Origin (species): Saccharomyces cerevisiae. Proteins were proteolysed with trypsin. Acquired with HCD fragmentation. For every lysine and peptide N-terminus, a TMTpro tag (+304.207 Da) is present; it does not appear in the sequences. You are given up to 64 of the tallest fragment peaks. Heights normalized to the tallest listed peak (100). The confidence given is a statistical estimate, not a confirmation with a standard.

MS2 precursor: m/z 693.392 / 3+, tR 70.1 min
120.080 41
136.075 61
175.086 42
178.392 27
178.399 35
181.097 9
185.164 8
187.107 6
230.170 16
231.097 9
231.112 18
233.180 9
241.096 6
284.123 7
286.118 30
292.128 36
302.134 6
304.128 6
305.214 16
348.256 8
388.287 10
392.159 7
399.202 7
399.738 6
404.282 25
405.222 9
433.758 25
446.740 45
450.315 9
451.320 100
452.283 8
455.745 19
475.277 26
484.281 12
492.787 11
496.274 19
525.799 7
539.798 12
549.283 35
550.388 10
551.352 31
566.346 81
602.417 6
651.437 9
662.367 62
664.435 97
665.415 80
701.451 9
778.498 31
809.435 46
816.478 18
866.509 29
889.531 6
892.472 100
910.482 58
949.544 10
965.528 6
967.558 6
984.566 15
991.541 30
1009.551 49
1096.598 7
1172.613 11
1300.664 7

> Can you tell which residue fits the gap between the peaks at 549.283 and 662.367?
A residue mass of 113.084, that of leucine or isoleucine (L/I), matches the observed gap of 113.084.

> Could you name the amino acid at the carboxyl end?
The residue is lysine (K).

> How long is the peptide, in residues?
12 residues long.

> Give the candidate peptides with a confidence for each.
EDLFTVYQIVDK, probability 0.99

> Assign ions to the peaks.
| m/z | ion |
|---|---|
| 451.320 | y1 |
| 892.472 | b5-H2O |
| 566.346 | y2 |
| 665.415 | y3 |
| 662.367 | b3 |
| 136.075 | Y immonium |
| 910.482 | b5 |
| 1009.551 | b6 |
| 809.435 | b4 |
| 120.080 | F immonium |
| 292.128 | internal-YQ |
| 549.283 | b2 |
| 778.498 | y4 |
| 991.541 | b6-H2O |
| 305.214 | tag ion |
| 1172.613 | b7 |
| 1300.664 | b8 |
| 889.531 | y5-NH3 |

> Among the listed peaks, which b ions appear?
b2, b3, b4, b5, b6, b7 and b8.

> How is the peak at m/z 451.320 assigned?
m/z 451.320: y1, the last residue (K), charge 1+.

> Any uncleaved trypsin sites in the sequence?
Zero.

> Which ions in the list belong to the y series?
y1, y2, y3 and y4.